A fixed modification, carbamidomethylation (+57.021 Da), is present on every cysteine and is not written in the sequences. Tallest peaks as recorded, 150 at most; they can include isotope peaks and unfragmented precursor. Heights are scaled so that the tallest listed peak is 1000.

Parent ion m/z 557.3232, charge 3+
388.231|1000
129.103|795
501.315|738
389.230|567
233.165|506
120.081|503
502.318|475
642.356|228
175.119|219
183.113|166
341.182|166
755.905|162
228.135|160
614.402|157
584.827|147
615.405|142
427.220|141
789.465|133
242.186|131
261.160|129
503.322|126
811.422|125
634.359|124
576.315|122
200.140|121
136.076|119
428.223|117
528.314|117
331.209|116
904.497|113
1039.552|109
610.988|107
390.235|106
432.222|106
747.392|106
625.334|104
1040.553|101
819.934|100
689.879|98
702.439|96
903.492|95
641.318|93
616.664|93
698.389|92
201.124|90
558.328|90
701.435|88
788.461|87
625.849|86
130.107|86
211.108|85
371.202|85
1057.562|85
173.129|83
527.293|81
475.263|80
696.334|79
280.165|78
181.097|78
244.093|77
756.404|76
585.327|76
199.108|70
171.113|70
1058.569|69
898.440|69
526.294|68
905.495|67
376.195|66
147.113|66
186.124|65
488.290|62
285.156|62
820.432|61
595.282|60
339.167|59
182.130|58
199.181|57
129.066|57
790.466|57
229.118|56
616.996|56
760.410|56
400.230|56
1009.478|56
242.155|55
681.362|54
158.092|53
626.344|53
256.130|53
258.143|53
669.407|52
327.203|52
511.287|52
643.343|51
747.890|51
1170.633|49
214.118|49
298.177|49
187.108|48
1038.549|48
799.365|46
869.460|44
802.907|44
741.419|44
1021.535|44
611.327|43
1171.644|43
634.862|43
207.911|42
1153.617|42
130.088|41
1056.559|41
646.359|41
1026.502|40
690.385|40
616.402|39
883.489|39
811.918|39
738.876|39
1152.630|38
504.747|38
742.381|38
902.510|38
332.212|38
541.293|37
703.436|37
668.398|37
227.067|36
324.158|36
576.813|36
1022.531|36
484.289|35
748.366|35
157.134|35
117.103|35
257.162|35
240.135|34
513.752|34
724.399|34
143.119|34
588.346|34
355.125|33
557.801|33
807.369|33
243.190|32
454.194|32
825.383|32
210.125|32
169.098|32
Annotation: y1-NH3 at 158.092 | y1 at 175.119 | GGV internal at 214.118 | IGG internal at 228.135 | b2 at 242.186 | b2 M+1 at 243.190 | y2-NH3 at 257.162 | PTV-H2O internal at 280.165 | PTV internal at 298.177 | KPT internal at 327.203 | y3 at 331.209 | y3 M+1 at 332.212 | y4-NH3 at 371.202 | y4 at 388.231 | PTVE internal at 427.220 | y5-NH3 at 484.289 | y5 at 501.315 | y5 M+1 at 502.318 | y5 M+2 at 503.322 | b11-H2O 2+ at 576.315 | b11-H2O 2+ M+1 at 576.813 | y6 at 614.402 | PTVEVD internal at 641.318 | b6 at 668.398 | b14-H2O 2+ at 689.879 | b14-H2O 2+ M+1 at 690.385 | y7 at 701.435 | y8 at 788.461 | y9 at 903.492 | b10-H2O at 1038.549 | b10 at 1056.559
Peptide call: LKPTVEVDSSLIGGVR 0.99
PTMs: none
Precursor error: +4.0 ppm
Explained intensity: 31%
Backbone bonds with an ion: 10 of 15
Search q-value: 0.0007
Residues whose order the peaks leave open: L1-K2, P3-E6, G14-V15

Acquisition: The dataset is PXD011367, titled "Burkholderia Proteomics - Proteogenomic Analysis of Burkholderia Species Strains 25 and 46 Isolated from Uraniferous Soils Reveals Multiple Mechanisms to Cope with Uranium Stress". Organism(s): Burkholderia sp. H5.7(2011). Recorded for this sample: strain: SRS-46; genome: SAMN08567954; material: cells; treatment: uranyl nitrate; dose: 1000 µM uranium; time: 1 day; medium: 4 M medium with 0.04% yeast extract. The proteins had been digested by trypsin. These spectra were measured on Q Exactive.